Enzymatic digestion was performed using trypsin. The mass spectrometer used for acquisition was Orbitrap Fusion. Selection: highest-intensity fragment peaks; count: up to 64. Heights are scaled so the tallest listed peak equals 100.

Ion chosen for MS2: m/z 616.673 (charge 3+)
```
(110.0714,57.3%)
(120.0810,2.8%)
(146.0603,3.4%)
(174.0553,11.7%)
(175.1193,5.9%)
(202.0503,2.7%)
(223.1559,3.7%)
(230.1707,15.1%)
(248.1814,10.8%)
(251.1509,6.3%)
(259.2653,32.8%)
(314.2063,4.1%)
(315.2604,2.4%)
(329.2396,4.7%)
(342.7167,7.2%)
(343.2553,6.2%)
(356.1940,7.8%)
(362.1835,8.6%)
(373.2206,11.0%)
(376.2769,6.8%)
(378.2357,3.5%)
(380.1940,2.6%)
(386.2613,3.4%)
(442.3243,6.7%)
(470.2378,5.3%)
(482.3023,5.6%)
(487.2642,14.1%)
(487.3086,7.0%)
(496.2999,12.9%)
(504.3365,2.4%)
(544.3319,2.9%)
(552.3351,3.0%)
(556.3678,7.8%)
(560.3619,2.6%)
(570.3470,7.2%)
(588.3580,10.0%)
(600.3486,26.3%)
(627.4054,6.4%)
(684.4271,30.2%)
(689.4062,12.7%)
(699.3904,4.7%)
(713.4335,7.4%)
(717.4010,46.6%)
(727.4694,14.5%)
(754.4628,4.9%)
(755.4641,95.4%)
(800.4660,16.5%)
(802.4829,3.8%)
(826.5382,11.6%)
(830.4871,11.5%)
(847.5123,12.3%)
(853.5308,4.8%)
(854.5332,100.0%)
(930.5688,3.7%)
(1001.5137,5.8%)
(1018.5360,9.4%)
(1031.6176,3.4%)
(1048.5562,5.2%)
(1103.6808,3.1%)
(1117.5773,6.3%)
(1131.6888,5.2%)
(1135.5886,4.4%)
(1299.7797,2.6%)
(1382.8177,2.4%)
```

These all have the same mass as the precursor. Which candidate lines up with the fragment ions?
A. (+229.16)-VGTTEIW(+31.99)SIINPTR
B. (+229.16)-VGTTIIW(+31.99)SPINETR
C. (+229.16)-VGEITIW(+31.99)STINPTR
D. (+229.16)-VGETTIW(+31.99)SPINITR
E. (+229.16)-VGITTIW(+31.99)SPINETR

Candidate A: (+229.16)-VGTTEIW(+31.99)SIINPTR. Tally of matched b and y ions: 15 for A, 5 for B, 6 for C, 10 for D and 3 for E.

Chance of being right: 90%
Fragment assignments: {"175.1193": "y1", "230.1707": "tag ion", "314.2063": "internal-SII", "329.2396": "b1", "356.1940": "y3-NH3", "373.2206": "y3", "386.2613": "b2", "470.2378": "y4-NH3", "487.2642": "y4", "487.3086": "b3", "560.3619": "a4", "570.3470": "b4-H2O", "588.3580": "b4", "600.3486": "y5", "689.4062": "a5", "699.3904": "b5-H2O", "713.4335": "y6", "717.4010": "b5", "800.4660": "y7", "830.4871": "b6", "1001.5137": "y8-NH3", "1018.5360": "y8", "1048.5562": "b7", "1117.5773": "b8-H2O", "1135.5886": "b8"}